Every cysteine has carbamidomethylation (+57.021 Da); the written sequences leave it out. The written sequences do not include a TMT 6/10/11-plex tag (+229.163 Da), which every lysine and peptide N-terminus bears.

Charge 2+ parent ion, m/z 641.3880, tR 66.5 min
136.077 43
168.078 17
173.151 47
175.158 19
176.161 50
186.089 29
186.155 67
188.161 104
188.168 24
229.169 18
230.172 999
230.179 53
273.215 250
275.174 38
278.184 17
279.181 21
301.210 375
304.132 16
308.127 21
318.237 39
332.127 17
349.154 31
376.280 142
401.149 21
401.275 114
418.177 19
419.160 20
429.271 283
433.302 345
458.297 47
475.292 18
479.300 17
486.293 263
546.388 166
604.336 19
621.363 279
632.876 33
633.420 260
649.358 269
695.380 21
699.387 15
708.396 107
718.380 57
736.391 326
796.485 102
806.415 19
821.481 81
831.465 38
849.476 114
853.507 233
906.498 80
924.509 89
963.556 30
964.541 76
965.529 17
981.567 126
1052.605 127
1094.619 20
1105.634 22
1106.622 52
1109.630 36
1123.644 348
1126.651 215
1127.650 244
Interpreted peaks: y1 +K (376.280), y2 +G (433.302), y3 +L (546.388), y4 +S (633.420), y5 +Y (796.485), y6 +G (853.507), y7 +Q (981.567), b1 +A (301.210), b2 +Q (429.271), b3 +G (486.293), b4 +Y (649.358), b5 +S (736.391), b6 +L (849.476), b7 +G (906.498), y7-H2O (963.556), y7-NH3 (964.541), b5-H2O (718.380), b6-H2O (831.465), a1 (273.215), a2 (401.275), a3 (458.297), a4 (621.363), a5 (708.396), a6 (821.481), p-NH3++ (632.876), int QG (186.089), int GYS (308.127), int QGY (349.154), immonium Y (136.077), cleaved tag (230.172)
Likeliest peptide: AQGYSLGK [almost certain]
Molecular formula: C52[13C]8H98N12[15N]2O16
Precursor error: +9.4 ppm
Share of listed intensity explained: 74%
Bond coverage: 7 of 7
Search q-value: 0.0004
From protein: Phosphoglycerate kinase (pgk, B8FXW2)
Neutral mass: 1280.761 Da
Stretches of unproven order: none

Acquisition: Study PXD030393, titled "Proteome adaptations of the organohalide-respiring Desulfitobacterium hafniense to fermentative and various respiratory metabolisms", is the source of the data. Species of origin: Desulfitobacterium hafniense DCB-2. Sample conditions: strain: DCB-2; material: cells; extract: OFF-Gel peptide fraction; fraction: 12. Cleavage enzyme: trypsin. Acquisition details: instrument Orbitrap Fusion Lumos, fragmentation HCD.